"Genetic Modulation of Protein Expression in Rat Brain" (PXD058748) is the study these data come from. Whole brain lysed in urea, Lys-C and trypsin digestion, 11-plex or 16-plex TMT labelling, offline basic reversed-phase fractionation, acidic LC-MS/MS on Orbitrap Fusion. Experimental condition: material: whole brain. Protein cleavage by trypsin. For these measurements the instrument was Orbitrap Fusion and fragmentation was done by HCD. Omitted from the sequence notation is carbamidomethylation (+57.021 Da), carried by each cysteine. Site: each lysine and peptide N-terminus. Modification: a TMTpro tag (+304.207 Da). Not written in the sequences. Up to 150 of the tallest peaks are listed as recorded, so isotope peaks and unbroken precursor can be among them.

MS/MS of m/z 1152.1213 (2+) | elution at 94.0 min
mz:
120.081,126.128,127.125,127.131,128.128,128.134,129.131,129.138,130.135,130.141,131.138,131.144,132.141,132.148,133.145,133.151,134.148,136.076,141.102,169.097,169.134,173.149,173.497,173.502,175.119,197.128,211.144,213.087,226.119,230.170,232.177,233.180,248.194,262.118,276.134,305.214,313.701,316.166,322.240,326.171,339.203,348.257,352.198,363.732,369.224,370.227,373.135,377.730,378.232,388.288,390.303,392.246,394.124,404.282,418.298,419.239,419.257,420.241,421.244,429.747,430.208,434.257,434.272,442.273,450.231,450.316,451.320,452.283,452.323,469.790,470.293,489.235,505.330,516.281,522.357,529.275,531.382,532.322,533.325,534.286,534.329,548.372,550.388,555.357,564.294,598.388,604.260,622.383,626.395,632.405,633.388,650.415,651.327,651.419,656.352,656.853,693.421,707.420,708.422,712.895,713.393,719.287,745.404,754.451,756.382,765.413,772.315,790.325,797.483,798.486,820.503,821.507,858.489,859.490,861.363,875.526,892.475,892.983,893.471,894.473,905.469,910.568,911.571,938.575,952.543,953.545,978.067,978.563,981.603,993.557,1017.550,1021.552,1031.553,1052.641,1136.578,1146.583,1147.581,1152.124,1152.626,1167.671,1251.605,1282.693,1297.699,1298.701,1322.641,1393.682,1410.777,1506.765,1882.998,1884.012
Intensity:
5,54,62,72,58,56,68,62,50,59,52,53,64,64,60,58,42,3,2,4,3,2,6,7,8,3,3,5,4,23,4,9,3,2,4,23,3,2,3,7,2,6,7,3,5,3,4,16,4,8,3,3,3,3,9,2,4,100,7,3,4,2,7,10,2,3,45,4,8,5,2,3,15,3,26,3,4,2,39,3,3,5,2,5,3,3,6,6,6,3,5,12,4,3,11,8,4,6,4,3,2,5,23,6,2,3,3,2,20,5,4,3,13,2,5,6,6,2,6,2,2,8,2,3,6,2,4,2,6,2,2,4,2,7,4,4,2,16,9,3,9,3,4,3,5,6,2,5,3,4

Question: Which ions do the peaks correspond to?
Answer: 451.320 (y1 +K), 522.357 (y2 +A), 650.415 (y3 +Q), 797.483 (y4 +F), 910.568 (y5 +I), 981.603 (y6 +A), 1052.641 (y7 +A), 1167.671 (y8 +D), 1282.693 (y9 +D), 1884.012 (y14), 420.241 (b1 +D), 533.325 (b2 +I), 745.404 (b4 +PD), 858.489 (b5 +L), 1021.552 (b6 +Y), 1136.578 (b7 +D), 1251.605 (b8 +D), 1322.641 (b9 +A), 1393.682 (b10 +A), 1506.765 (b11 +I), 632.405 (y3-H2O), 633.388 (y3-NH3), 392.246 (a1), 505.330 (a2), 993.557 (a6), 1152.124 (parent++), 211.144 (int. IP), 213.087 (int. PD), 276.134 (int. FQ), 326.171 (int. IPD), 373.135 (int. DDAA), 394.124 (int. YDD), 489.235 (int. PDLY), 604.260 (int. PDLYD), 719.287 (int. PDLYDD), 120.081 (Imm-F), 136.076 (Imm-Y), 305.214 (tag ion), 126.128 (tag reporter), 127.125 (tag reporter), 127.131 (tag reporter), 128.128 (tag reporter), 128.134 (tag reporter), 129.131 (tag reporter), 129.138 (tag reporter), 130.135 (tag reporter), 130.141 (tag reporter), 131.138 (tag reporter), 131.144 (tag reporter), 132.141 (tag reporter), 132.148 (tag reporter), 133.145 (tag reporter), 133.151 (tag reporter), 134.148 (tag reporter), 421.244 (b1 isotope), 452.323 (y1 isotope), 534.329 (b2 isotope), 651.419 (y3 isotope), 798.486 (y4 isotope), 859.490 (b5 isotope), 911.571 (y5 isotope), 1152.626 (parent++ isotope)

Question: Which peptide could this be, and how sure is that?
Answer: DIPDLYDDAAIFQAK [very high]
Apparently also in the isolation window: DGSSIQIAFEEIPQLPPR [z=2] - 175.119 (y1), 369.224 (y3), 564.294 (b3), 651.327 (b4), 707.420 (y6), 820.503 (y7)